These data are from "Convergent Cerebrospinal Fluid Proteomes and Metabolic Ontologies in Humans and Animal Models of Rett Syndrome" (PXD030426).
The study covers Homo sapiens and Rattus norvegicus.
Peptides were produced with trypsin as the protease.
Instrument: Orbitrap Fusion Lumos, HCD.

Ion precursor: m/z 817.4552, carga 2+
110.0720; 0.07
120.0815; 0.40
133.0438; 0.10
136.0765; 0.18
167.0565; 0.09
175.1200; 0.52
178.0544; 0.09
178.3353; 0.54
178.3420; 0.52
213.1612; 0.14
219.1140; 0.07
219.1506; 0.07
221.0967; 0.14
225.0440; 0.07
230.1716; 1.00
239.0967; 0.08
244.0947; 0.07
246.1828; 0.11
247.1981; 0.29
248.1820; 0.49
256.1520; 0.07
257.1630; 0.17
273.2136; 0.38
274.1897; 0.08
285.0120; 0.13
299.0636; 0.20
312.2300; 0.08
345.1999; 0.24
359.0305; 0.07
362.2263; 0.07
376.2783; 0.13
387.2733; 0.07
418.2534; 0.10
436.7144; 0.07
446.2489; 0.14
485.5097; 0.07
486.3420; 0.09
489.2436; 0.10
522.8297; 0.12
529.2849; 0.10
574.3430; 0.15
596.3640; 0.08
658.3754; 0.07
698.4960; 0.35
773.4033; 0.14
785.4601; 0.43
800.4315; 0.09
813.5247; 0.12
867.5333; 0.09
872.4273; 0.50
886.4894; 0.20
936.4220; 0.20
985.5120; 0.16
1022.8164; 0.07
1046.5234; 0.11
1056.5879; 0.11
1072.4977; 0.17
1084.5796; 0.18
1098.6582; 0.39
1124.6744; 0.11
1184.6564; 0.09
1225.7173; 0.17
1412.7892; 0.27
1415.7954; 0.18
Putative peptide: [TMT6plex]-DTM[Oxidation]VEDLVVLVR [near certain]
Molecular formula: C68[13C]4H125N16[15N]O23S
Calculated mass: 1632.8959 Da
Precursor mass error: -0.1 ppm
Intensity explained: 39%
Bond coverage: 8 of 11
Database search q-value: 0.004
Protein match: Complement component C8 beta chain (C8B, P07358)
Position in protein: 417-428
Protein's organism: Homo sapiens
Residues whose order the peaks leave open: M3-E5, L7-V8
Fragment assignments: 175.1200 is y1, 230.1716 is intact tag, 257.1630 is y2-NH3, 274.1897 is y2, 345.1999 is b1, 387.2733 is y3, 418.2534 is a2, 446.2489 is b2, 486.3420 is y4, 529.2849 is b3-CH4SO, 698.4960 is y6, 785.4601 is prec-CH4SO²⁺, 813.5247 is y7, 872.4273 is b6-CH4SO, 936.4220 is b6, 985.5120 is b7-CH4SO, 1084.5796 is b8-CH4SO, 1124.6744 is y10-CH4SO, 1225.7173 is y11-CH4SO